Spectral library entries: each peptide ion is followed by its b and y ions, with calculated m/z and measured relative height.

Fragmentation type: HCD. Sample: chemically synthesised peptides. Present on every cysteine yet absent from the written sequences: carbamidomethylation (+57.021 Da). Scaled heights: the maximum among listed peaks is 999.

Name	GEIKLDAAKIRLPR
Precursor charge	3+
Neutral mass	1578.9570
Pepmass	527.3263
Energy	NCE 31
"mass","Height","Ion"
"175.119","58","y1"
"187.071","145","b2"
"271.182","12","y4^2"
"272.172","30","y2"
"300.155","54","b3"
"385.256","27","y3"
"427.290","13","y7^2"
"462.809","310","y8^2"
"520.322","391","y9^2"
"541.334","42","b5"
"576.864","999","y10^2"
"640.912","709","y11^2"
"656.361","41","b6"
"697.454","216","y12^2"
$$$$

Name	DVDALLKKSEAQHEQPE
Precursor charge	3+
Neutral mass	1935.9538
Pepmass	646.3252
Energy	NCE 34
"mass","Height","Ion"
"148.060","72","y1"
"215.103","200","b2"
"245.113","999","y2"
"330.130","216","b3"
"373.172","31","y3"
"401.167","195","b4"
"514.251","87","b5"
"627.335","27","b6"
"639.273","23","y5"
"655.820","17","y11^2"
"712.362","16","y12^2"
"718.381","59","b13^2"
"768.904","41","y13^2"
"782.902","96","b14^2"
"804.423","23","y14^2"
"846.931","122","b15^2"
"861.936","58","y15^2"
"883.525","8","b8"
"1054.444","16","y9"
"1182.539","21","y10"
"1298.695","9","b12"
"1310.634","7","y11"
$$$$

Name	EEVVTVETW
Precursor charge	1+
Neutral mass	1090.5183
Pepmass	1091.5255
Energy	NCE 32
"mass","Height","Ion"
"205.097","187","y1"
"259.092","839","b2"
"306.145","268","y2"
"358.161","999","b3"
"435.187","38","y3"
"457.229","240","b4"
"558.277","215","b5"
"657.345","37","b6"
"786.388","20","b7"
$$$$

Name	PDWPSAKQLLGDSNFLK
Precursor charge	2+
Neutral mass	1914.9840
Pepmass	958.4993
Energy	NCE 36
"mass","Height","Ion"
"147.113","345","y1"
"213.087","999","b2"
"260.197","339","y2"
"399.166","447","b3"
"407.265","196","y3"
"496.219","50","b4"
"608.340","296","y5"
"654.288","62","b6"
"723.367","66","y6"
"780.389","470","y7"
"852.459","55","y15^2"
"893.473","283","y8"
"1006.557","378","y9"
"1134.615","183","y10"
"1262.710","144","y11"
"1517.832","155","y14"
$$$$

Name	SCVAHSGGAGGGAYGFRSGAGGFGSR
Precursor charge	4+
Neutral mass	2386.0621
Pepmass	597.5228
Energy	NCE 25
"mass","Height","Ion"
"175.119","31","y1"
"248.070","220","b2"
"319.172","27","y3"
"347.138","22","b3"
"354.675","19","y8^2"
"378.658","34","b8^2"
"414.177","72","b9^2"
"440.214","241","y13^3"
"442.688","59","b10^2"
"463.893","19","y14^3"
"466.241","31","y4"
"471.198","68","b11^2"
"476.241","30","y10^2"
"482.901","22","y15^3"
"499.709","196","b12^2"
"501.908","43","y16^3"
"520.915","46","y17^3"
"535.228","102","b13^2"
"544.594","25","y18^3"
"549.776","101","y11^2"
"578.286","999","y12^2"
"580.284","133","y6"
"611.619","41","y21^3"
"657.305","67","y22^3"
"659.818","982","y13^2"
"680.984","153","y23^3"
"695.337","185","y14^2"
"708.342","90","y8"
"714.007","558","y24^3"
"723.847","270","y15^2"
"752.358","322","y16^2"
"756.309","63","b8"
"767.351","90","y25^3"
"780.869","382","y17^2"
"816.387","45","y18^2"
"827.346","118","b9"
"873.409","47","y20^2"
"884.368","47","b10"
"916.925","68","y21^2"
"941.389","53","b11"
"998.411","63","b12"
"1069.448","80","b13"
$$$$

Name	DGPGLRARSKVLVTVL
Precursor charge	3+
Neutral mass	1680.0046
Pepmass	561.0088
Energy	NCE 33
"mass","Height","Ion"
"132.102","999","y1"
"173.056","42","b2"
"231.170","422","y2"
"270.108","11","b3"
"327.130","8","b4"
"332.218","19","y3"
"412.230","18","b8^2"
"431.286","29","y4"
"455.746","11","b9^2"
"519.794","28","b10^2"
"569.328","108","b11^2"
"625.870","254","b12^2"
"675.404","496","b13^2"
"725.928","879","b14^2"
"775.462","477","b15^2"
$$$$

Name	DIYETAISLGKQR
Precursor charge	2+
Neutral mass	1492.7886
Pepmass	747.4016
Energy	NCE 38
"mass","Height","Ion"
"175.119","999","y1"
"229.118","465","b2"
"303.178","136","y2"
"392.182","136","b3"
"488.294","194","y4"
"596.316","181","b11^2"
"601.378","201","y5"
"688.410","559","y6"
"801.494","307","y7"
"872.531","272","y8"
"973.579","537","y9"
"1102.621","269","y10"
"1265.685","229","y11"
$$$$

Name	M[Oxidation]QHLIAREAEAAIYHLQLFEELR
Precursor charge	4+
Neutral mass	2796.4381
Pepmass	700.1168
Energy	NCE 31
"mass","Height","Ion"
"276.101","127","b2"
"288.203","363","y2"
"413.160","140","b3"
"417.246","72","y3"
"498.258","55","b8^2"
"526.244","49","b4"
"546.288","179","y4"
"584.295","316","b15^3"
"592.825","239","y9^2"
"598.298","154","b10^2"
"621.989","53","b16^3"
"633.817","394","b11^2"
"664.676","375","b17^3"
"669.335","999","b12^2"
"674.356","55","y10^2"
"693.357","482","y5"
"702.370","62","b18^3"
"725.877","538","b13^2"
"758.074","316","y19^3"
"794.407","48","b20^3"
"795.769","355","y20^3"
"801.936","44","y13^2"
"806.441","502","y6"
"807.409","333","b14^2"
"841.455","411","y21^3"
"934.499","769","y7"
"1047.583","559","y8"
"1184.642","145","y9"
$$$$

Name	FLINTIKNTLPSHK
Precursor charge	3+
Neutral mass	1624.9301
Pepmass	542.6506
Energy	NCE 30
"mass","Height","Ion"
"147.113","96","y1"
"234.632","18","y4^2"
"261.160","410","b2"
"284.172","90","y2"
"371.204","44","y3"
"462.767","41","y8^2"
"468.257","597","y4"
"519.309","21","y9^2"
"523.306","38","b9^2"
"569.833","99","y10^2"
"581.341","68","y5"
"626.854","321","y11^2"
"682.388","71","y6"
"683.396","999","y12^2"
"739.938","249","y13^2"
"796.431","163","y7"
"924.526","131","y8"
"1037.610","19","y9"
"1045.604","59","b9"
"1158.688","12","b10"
$$$$

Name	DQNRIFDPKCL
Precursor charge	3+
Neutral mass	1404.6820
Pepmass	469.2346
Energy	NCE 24
"mass","Height","Ion"
"132.102","87","y1"
"244.093","286","b2"
"257.622","211","b4^2"
"259.144","247","y4^2"
"292.133","172","y2"
"314.164","102","b5^2"
"316.657","63","y5^2"
"358.136","9","b3"
"387.698","67","b6^2"
"390.191","51","y6^2"
"420.228","59","y3"
"445.212","198","b7^2"
"446.733","5","y7^2"
"514.237","273","b4"
"517.280","999","y4"
"524.784","56","y8^2"
"557.786","9","b9^2"
"581.805","664","y9^2"
"627.321","280","b5"
"632.307","246","y5"
"637.801","99","b10^2"
"645.835","19","y10^2"
"774.389","31","b6"
"779.376","156","y6"
"889.416","65","b7"
"892.460","11","y7"
$$$$

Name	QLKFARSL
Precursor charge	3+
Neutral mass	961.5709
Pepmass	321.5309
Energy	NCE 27
"mass","Height","Ion"
"132.102","76","y1"
"219.134","74","y2"
"242.150","14","b2"
"297.174","32","y5^2"
"361.221","99","y6^2"
"372.729","26","b6^2"
"375.235","395","y3"
"416.245","144","b7^2"
"446.272","999","y4"
"593.341","699","y5"
"721.436","105","y6"
$$$$

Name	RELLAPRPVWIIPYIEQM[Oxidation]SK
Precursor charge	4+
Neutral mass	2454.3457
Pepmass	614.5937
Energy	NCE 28
"mass","Height","Ion"
"147.113","17","y1"
"234.145","5","y2"
"376.186","7","y6^2"
"381.180","11","y3"
"406.908","25","b10^3"
"418.759","23","b7^2"
"482.298","10","b12^3"
"506.244","561","y8^2"
"509.239","20","y4"
"512.319","12","b4"
"516.819","34","b9^2"
"562.786","32","y9^2"
"609.859","383","b10^2"
"638.281","83","y5"
"666.401","999","b11^2"
"722.943","808","b12^2"
"751.365","127","y6"
"853.001","66","b14^2"
"909.543","15","b15^2"
"914.429","57","y7"
"1011.482","361","y8"
$$$$

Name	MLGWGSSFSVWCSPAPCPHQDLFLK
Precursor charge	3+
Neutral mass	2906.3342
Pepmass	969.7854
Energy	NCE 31
"mass","Height","Ion"
"147.113","547","y1"
"245.132","660","b2"
"260.197","291","y2"
"302.153","559","b3"
"407.265","155","y3"
"520.349","210","y4"
"627.819","437","y10^2"
"635.376","189","y5"
"711.864","336","y12^2"
"755.380","247","y13^2"
"763.435","195","y6"
"835.395","135","y14^2"
"928.435","227","y15^2"
"977.969","143","y16^2"
"997.547","876","y8"
"1021.485","175","y17^2"
"1210.562","176","y21^2"
"1254.630","999","y10"
"1422.720","741","y12"
"1509.752","322","y13"
"1669.782","200","y14"
"1855.862","205","y15"
$$$$